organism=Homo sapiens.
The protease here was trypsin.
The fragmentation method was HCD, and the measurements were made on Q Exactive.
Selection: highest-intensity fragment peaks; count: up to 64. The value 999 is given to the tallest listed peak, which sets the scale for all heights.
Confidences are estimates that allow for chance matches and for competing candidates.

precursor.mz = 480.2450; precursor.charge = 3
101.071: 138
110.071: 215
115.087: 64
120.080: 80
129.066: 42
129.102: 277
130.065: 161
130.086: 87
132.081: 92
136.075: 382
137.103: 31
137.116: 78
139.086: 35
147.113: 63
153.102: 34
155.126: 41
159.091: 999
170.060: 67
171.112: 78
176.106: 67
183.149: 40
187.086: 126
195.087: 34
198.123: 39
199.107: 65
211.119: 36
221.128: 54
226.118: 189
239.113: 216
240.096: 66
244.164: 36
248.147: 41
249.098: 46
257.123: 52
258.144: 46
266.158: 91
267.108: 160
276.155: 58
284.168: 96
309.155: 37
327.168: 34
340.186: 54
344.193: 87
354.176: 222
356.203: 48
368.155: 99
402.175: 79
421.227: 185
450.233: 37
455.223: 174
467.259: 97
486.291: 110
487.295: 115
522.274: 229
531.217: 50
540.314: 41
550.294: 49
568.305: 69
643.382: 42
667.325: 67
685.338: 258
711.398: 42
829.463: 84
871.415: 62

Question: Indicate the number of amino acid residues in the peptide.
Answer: The peptide is 11 residues long.

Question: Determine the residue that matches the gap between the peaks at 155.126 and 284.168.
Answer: The distance between the peaks is 129.042, which fits the residue mass of glutamate (E), 129.043.

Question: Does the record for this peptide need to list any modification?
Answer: Modified: yes (a heavy SILAC label on K11).

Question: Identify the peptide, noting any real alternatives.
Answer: TPQQLWYTHEK[+8.0142]
How sure: 0.99
Other possibilities: none close

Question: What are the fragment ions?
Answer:
101.071: immonium Q
110.071: immonium H
136.075: immonium Y
137.116: y1-H2O+
155.126: y1+
159.091: immonium W
171.112: a2+
198.123: internal-PQ-CO
199.107: b2+
211.119: y3++
226.118: internal-PQ
239.113: internal-TH
249.098: internal-HE-H2O
257.123: internal-QQ
266.158: y2-H2O+
267.108: internal-HE
284.168: y2+
309.155: b3-H2O+
327.168: b3+
354.176: internal-PQQ
368.155: internal-THE
402.175: internal-YTH
421.227: y3+
455.223: b4+
467.259: internal-PQQL
522.274: y4+
531.217: internal-YTHE
540.314: a5+
550.294: b5-H2O+
568.305: b5+
667.325: y5-H2O+
685.338: y5+
871.415: y6+

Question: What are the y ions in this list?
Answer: y1, y2, y3, y4, y5 and y6.

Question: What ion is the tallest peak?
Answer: The signal at m/z 159.091 is annotated immonium W: the immonium ion of tryptophan.

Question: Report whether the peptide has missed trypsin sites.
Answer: No.

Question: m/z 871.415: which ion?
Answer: Ion: y6+. m/z: 871.415. Corresponds to the last 6 residues (WYTHEK), charge 1+.